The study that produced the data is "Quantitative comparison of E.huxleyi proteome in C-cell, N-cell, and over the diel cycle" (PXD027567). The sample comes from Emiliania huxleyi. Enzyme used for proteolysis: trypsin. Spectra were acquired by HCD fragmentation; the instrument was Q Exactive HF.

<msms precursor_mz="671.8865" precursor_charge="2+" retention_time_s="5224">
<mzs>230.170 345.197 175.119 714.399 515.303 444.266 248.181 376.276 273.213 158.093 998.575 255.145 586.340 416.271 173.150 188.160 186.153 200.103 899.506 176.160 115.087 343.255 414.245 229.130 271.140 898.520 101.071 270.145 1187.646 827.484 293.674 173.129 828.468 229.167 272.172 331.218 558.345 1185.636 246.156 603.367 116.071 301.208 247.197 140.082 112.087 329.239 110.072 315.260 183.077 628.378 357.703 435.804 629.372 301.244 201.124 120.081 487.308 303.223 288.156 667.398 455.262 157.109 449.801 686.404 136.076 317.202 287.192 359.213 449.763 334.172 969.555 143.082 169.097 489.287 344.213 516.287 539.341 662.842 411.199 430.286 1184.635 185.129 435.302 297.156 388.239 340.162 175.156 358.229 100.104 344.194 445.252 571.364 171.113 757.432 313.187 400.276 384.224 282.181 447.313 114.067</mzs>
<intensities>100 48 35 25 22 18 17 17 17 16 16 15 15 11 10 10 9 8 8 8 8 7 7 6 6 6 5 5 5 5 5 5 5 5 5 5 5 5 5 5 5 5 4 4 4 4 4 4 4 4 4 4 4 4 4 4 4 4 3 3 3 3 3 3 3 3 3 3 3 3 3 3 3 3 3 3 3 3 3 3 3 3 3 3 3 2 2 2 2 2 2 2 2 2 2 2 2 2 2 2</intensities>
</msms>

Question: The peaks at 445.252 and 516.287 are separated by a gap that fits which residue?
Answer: Observed difference: 71.035. Matching residue: alanine (A). Residue mass: 71.037.

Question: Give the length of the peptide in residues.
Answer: Residue count: 11.

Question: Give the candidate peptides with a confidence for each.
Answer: (tmt)-DVAAQIAAQAR
ID confidence: 99%

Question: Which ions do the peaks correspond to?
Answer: imm(Q) at 101.07 | imm(R-NH3) at 112.09 | y1-H2O at 157.11 | y1-NH3 at 158.09 | y1 at 175.12 | y2-NH3 at 229.13 | whole tag at 230.17 | y2 at 246.16 | AAQ internal at 271.14 | AQI internal at 313.19 | a1 at 317.20 | b1 at 345.20 | AAQI internal at 384.22 | a2 at 416.27 | b2 at 444.27 | y4 at 445.25 | a3 at 487.31 | b3 at 515.30 | y5 at 516.29 | a4 at 558.35 | b4 at 586.34 | y6 at 629.37 | a5 at 686.40 | b5 at 714.40 | y7 at 757.43 | b6 at 827.48 | y8 at 828.47 | b7 at 898.52 | y9 at 899.51 | b8 at 969.56 | y10 at 998.58